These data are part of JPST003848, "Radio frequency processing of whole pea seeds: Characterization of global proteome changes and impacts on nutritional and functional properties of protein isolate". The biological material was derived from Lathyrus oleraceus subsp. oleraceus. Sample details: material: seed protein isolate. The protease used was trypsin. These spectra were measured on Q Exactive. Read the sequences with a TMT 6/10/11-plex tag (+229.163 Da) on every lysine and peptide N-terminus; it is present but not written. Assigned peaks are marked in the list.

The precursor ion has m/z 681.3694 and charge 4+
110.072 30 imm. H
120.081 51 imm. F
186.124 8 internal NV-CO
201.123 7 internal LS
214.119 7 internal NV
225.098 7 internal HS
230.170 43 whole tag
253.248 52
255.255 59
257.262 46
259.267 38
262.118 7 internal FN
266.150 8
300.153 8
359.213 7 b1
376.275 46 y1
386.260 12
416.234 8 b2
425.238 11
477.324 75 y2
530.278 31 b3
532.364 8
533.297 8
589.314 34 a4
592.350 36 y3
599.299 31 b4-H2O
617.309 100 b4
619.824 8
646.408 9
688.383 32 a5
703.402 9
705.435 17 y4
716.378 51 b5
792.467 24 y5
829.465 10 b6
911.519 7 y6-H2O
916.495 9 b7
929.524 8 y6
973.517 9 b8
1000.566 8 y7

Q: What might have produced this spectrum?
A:
1. EGNSVLSGFNVEFLAHSLN(+0.98)TK 99%